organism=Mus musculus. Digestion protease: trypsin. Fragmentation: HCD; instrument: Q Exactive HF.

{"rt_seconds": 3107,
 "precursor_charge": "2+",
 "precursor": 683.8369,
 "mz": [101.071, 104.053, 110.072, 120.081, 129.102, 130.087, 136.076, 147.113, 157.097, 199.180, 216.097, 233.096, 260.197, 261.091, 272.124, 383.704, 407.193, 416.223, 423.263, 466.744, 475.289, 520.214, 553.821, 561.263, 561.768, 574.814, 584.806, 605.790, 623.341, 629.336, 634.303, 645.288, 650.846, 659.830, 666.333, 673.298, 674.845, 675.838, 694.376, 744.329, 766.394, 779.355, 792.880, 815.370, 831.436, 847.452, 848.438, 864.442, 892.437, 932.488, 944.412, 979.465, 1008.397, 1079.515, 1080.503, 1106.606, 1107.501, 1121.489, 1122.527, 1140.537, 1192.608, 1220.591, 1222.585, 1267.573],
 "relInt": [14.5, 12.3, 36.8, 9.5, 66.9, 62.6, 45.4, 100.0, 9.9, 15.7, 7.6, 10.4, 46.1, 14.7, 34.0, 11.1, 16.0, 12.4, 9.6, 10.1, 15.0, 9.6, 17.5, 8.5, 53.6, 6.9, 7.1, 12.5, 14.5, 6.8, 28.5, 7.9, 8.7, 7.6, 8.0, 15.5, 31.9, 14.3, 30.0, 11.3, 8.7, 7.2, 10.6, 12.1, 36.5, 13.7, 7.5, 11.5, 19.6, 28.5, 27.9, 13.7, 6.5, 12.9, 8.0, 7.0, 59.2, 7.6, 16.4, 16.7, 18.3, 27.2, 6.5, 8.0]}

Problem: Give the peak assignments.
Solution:
y1 +K	147.113
y2 +L	260.197
y3 +Y	423.263
y5 +AE	623.341
y6 +A	694.376
y7 +H	831.436
y7++	416.223
y8 +T	932.488
y8++	466.744
y10++ +DY	605.790
y11++ +G	634.303
b2 +VG	157.097
b3 +D	272.124
b6 +YTH	673.298
b7 +A	744.329
b8 +A	815.370
b9 +E	944.412
y1-NH3	130.087
a2	129.102
imm(H)	110.072
imm(Y)	136.076

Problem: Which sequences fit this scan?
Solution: VGDYTHAAEYLK
Certainty: 99%

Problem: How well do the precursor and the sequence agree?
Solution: Taking 683.8355 as the calculated m/z, the error equals +2.0 ppm.

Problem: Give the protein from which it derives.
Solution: mRNA cap guanine-N(7) methyltransferase (Rnmt, Q9D0L8), residues 423 to 434.

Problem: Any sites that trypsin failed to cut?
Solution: None were missed.

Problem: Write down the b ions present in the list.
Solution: b2, b3, b6, b7, b8 and b9.